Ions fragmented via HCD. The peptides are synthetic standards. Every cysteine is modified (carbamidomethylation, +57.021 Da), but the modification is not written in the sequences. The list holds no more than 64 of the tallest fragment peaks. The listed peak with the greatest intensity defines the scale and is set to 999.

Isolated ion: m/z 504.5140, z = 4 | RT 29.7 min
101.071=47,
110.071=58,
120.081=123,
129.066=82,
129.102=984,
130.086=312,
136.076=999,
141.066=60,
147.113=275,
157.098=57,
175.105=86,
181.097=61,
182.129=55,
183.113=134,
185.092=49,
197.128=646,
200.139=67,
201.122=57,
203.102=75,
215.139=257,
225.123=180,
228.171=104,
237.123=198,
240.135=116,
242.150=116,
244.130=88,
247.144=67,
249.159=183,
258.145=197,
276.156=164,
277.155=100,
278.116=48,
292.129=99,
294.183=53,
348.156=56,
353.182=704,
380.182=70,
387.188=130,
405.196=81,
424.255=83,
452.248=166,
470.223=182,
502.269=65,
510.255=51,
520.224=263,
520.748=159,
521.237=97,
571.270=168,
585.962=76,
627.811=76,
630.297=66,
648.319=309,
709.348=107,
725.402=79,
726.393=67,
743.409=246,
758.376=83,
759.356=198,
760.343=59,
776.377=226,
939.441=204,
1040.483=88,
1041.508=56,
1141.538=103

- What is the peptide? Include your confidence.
  ELQVKYLTTYQKDEEK 0.99

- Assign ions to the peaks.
  101.071 [Q immonium]; 129.102 [y1-H2O]; 130.086 [y1-NH3]; 136.076 [Y immonium]; 147.113 [y1]; 203.102 [y3 2+]; 215.139 [a2]; 225.123 [b2-H2O]; 228.171 [internal VK]; 242.150 [internal LQ]; 244.130 [internal KD]; 249.159 [internal YL-CO]; 258.145 [y2-H2O]; 276.156 [y2]; 277.155 [internal YL]; 292.129 [internal YQ]; 353.182 [b3-H2O]; 380.182 [y6-NH3 2+]; 387.188 [y3-H2O]; 405.196 [y3]; 452.248 [b4-H2O]; 470.223 [y7 2+]; 520.224 [y4]; 520.748 [y8 2+]; 571.270 [y9 2+]; 627.811 [y10 2+]; 648.319 [y5]; 709.348 [y11 2+]; 743.409 [b6-H2O]; 758.376 [y6-H2O]; 759.356 [y6-NH3]; 776.377 [y6]; 939.441 [y7]; 1040.483 [y8]; 1141.538 [y9]

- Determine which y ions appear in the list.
  y1, y2, y3, y4, y5, y6, y7, y8, y9, y10 and y11.

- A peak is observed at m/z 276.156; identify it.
  You are looking at y2 at m/z 276.156, which corresponds to the last 2 residues (EK), charge 1+.

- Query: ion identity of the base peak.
  The identity of the m/z 136.076 peak is Y immonium: the immonium ion of tyrosine.